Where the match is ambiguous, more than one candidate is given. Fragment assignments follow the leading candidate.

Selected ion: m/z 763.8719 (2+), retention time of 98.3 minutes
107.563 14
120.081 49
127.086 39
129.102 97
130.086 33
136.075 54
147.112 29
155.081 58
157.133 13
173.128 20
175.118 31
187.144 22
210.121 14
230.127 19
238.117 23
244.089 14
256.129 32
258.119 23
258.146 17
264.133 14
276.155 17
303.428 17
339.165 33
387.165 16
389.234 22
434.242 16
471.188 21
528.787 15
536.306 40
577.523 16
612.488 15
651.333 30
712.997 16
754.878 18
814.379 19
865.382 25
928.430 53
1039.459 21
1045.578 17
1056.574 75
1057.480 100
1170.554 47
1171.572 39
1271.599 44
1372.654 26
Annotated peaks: 120.08 is immonium F; 127.09 is a2; 129.10 is y1-H2O; 130.09 is y1-NH3; 136.08 is immonium Y; 147.11 is y1; 155.08 is b2; 238.12 is b3-H2O; 256.13 is b3; 258.15 is y2-H2O; 276.16 is y2; 339.17 is b4-H2O; 389.23 is y3; 536.31 is y4; 651.33 is y5; 754.88 is precursor-H2O²⁺; 928.43 is y7; 1039.46 is y8-H2O; 1057.48 is y8; 1170.55 is y9; 1271.60 is y10; 1372.65 is y11
ID: GPTTLENYDFLEK (99%)
Monoisotopic mass: 1525.7300 Da
Error: -0.5 ppm
Share of listed intensity explained: 64%
Cleavages seen: 10 of 12
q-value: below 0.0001
From protein: Catalase (BATR1942_17275, A0ABM5M2Q5)
Protein's organism: Bacillus atrophaeus
Observed mass: 1525.729 Da
Residues the ladder does not order: G1-P2, N7-Y8

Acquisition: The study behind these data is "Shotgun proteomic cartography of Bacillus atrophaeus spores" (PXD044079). The sample was taken from Bacillus atrophaeus ATCC 9372. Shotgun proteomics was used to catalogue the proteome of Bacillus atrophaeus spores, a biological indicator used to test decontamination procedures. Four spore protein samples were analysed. Recorded for this sample: strain: ATCC 9372; material: spores; extract: SDS-PAGE single band, trypsin digest. Protein cleavage by trypsin. Instrument: Q Exactive HF.